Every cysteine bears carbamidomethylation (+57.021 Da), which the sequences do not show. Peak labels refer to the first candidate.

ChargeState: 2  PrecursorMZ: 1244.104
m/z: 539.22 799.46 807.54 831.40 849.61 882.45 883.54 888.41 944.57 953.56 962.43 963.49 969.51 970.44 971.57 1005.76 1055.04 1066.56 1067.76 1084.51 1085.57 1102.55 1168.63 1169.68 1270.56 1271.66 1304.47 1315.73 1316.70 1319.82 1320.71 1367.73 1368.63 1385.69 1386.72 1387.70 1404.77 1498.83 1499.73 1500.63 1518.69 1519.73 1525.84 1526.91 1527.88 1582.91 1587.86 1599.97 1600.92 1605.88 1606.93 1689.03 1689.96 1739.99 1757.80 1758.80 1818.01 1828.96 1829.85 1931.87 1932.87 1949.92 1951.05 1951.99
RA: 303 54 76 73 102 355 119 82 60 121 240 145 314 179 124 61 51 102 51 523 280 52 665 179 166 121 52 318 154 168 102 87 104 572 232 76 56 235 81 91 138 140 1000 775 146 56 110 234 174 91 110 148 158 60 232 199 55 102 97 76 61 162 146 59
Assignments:
mz,ion
539.22,y4+
882.45,y7+
969.51,y8+
1084.51,y9+
1270.56,y11+
1385.69,y12+
1498.83,y13+
1599.97,y14+
1757.80,y16+
1828.96,y17+
888.41,b9+
1102.55,b11+
1518.69,b15+
1605.88,b16+
1066.56,y9-H2O+
1368.63,y12-NH3+
1739.99,y16-H2O+
1587.86,b16-H2O+
1931.87,b19-NH3+
883.54,y7+ 13C
970.44,y8+ 13C
1085.57,y9+ 13C
1271.66,y11+ 13C
1386.72,y12+ 13C
1499.73,y13+ 13C
1519.73,b15+ 13C
1600.92,y14+ 13C
1606.93,b16+ 13C
1758.80,y16+ 13C
1829.85,y17+ 13C
1932.87,b19-NH3+ 13C
Matches:
1. MIVSDIAGTTIDSVDSPFVYNDK (confident, 99%)
Mods: none
Chemical formula: C109H171N25O39S
Calculated mass: 2486.1887 Da
Bonds covered: 10 of 22
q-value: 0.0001
Organism: Bdellovibrio bacteriovorus

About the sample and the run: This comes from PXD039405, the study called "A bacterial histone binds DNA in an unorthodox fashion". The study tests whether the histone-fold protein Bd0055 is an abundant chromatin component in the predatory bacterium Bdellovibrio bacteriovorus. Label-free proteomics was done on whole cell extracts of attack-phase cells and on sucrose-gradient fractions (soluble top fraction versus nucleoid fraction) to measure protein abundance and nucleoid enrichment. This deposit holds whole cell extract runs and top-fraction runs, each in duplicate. Proteins were cut into peptides with trypsin. Spectra were acquired by CID fragmentation. Low-resolution MS/MS; allow 0.5 m/z on fragment masses.